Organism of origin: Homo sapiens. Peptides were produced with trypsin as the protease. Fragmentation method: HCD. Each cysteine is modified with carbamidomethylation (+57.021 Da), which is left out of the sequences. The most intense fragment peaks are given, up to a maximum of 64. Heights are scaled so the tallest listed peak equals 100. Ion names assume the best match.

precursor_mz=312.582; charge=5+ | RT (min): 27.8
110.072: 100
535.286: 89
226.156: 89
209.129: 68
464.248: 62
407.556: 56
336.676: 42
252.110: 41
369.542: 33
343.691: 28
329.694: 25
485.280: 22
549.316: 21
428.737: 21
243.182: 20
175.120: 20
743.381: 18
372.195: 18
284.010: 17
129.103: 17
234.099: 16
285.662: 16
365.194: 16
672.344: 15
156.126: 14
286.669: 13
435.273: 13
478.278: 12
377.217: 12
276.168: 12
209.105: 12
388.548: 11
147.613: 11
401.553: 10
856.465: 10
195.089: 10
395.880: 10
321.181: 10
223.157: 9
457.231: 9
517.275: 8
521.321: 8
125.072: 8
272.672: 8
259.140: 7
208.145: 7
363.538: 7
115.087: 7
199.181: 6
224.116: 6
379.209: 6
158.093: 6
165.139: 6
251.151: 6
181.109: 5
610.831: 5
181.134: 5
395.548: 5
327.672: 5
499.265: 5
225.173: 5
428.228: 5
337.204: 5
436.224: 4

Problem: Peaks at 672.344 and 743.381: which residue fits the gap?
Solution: With a residue mass of 71.037, alanine (A) matches the gap of 71.037.

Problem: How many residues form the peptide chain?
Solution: 15 amino acid residues.

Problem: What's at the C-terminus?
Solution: Residue: arginine (R).

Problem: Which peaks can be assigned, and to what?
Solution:
- y1 +R, 175.12
- y2 +T, 276.17
- y3 +T, 377.22
- y4 +S, 464.25
- y5 +A, 535.29
- y6 +H, 672.34
- y6(2+), 336.68
- y7 +A, 743.38
- y7(2+), 372.20
- y8 +L, 856.47
- y8(2+), 428.74
- y9(2+) +I, 485.28
- y10(3+) +H, 369.54
- y11(3+) +G, 388.55
- y12(2+) +G, 610.83
- y12(3+), 407.56
- b2 +KP, 226.16
- y1-17, 158.09
- y2-17, 259.14
- y4-17(2+), 224.12
- y5-18, 517.28
- y6-18(2+), 327.67
- b2-18, 208.15
- b2-17, 209.13
- b5-18, 435.27
- b6-18(2+), 286.67
- internal-AH-28, 181.11
- internal-GH, 195.09
- internal-AH, 209.11
- internal-HI-28, 223.16
- internal-HI, 251.15
- internal-GGH, 252.11
- internal-IGGH, 365.19
- imm(H), 110.07

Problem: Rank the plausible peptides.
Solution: KPIGGHILAHASTTR, 0.99

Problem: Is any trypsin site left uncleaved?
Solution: No, none.

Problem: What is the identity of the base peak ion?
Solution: For m/z 110.072, the assignment is imm(H): the immonium ion of histidine.

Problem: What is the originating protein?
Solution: Meiotic recombination protein DMC1/LIM15 homolog (DMC1, Q14565), residues 286 to 300.

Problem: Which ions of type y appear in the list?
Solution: y1, y2, y3, y4, y5, y6, y7, y8, y9, y10, y11 and y12.